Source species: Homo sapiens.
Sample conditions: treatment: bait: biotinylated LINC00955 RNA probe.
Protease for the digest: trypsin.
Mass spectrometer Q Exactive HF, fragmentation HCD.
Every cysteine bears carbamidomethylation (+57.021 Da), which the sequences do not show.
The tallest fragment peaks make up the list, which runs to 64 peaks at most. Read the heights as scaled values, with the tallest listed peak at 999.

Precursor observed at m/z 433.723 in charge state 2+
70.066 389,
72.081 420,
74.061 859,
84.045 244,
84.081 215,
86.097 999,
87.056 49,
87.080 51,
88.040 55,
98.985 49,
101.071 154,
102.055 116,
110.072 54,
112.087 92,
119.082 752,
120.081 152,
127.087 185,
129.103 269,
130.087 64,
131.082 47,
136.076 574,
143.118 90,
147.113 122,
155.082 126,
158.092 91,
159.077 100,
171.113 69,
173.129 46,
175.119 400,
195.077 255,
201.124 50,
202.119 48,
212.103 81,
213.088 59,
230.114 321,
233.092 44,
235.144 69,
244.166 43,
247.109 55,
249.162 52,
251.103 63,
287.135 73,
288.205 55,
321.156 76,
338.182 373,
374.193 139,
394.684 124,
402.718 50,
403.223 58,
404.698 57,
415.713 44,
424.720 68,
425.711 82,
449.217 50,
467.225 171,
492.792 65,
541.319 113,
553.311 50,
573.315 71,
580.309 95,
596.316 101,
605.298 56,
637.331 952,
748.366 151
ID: TQGLEYR
Est. probability: 0.99
Other contenders: none found
Cleavages seen: 5 of 6; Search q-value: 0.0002; From protein: Zinc finger and BTB domain-containing protein 7B (ZBTB7B, O15156); Precursor neutral mass: 865.431 Da
Ions assigned:
ion	m/z
a1+	74.061
Imm-E-H2O	84.045
Imm-L/I	86.097
Imm-Q	101.071
Imm-E	102.055
Imm-R-NH3	112.087
Imm-Y	136.076
internal-GL-CO	143.118
y1-NH3+	158.092
internal-GL	171.113
y1+	175.119
a2+	202.119
b2-H2O+	212.103
b2-NH3+	213.088
b2+	230.114
b3+	287.135
y2-NH3+	321.156
y2+	338.182
y6-H2O++	374.193
precursor-H2O++	424.720
y3-H2O+	449.217
y3+	467.225
y4+	580.309
y5+	637.331
y6-NH3+	748.366